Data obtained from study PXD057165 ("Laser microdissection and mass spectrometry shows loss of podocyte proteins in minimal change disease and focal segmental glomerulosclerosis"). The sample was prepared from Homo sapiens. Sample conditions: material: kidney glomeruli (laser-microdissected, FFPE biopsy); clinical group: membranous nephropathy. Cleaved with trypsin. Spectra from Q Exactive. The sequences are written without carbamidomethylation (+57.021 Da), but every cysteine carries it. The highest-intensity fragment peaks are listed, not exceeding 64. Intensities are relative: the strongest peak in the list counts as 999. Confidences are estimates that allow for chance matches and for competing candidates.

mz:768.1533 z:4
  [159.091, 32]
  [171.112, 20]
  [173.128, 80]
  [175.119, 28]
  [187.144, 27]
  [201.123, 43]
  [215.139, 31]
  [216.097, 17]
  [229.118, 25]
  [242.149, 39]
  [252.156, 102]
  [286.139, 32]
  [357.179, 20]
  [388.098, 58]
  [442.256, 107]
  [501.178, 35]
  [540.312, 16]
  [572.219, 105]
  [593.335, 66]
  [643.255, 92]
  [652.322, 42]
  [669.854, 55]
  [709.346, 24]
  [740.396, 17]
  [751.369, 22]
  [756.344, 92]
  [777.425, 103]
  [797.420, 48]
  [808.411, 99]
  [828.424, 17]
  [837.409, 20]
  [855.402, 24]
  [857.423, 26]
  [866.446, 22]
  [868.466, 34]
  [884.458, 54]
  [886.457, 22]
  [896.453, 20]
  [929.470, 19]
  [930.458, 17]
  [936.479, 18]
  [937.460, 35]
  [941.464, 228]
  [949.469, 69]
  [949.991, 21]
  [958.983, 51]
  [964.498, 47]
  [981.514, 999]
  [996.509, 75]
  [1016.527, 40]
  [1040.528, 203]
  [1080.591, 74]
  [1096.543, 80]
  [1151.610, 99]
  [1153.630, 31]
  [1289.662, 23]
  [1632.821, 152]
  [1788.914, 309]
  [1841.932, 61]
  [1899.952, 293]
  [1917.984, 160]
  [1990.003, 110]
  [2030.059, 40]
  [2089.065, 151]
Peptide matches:
* DGLNTKPSQVLQGVWASHAVPSGFGFTLR, probability 0.99
Chemical formula: C139H213N39O40 | Precursor error: +0.3 ppm | Backbone bonds with an ion: 15 of 28 | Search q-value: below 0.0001 | From protein: Integrin alpha-8 (ITGA8, P53708) | Residues the ladder does not order: D1-L3, N4-Q9, W15-H18, G25-L28
Assigned peaks:
y9	981.514
y17	1788.914
y18-NH3	1899.952
b9	941.464
b10	1040.528
y15	1632.821
b20	2089.065
b19	1990.003
y15-NH3(2+)	808.411
y11	1151.610
y10	1080.591
y5	593.335
b13(2+)	669.854
y8	884.458
y18(2+)	958.983
y7	797.420
y9-NH3	964.498
y19	2030.059
int. LQ	242.149
imm W	159.091
b3	286.139
int. TL	215.139
b11	1153.630
y1	175.119
int. TL-CO	187.144
b7-NH3	709.346
y16(2+)	866.446
y17-NH3(2+)	886.457
y18-H2O(2+)	949.991
int. GL	171.112
int. NT	216.097
y6	740.396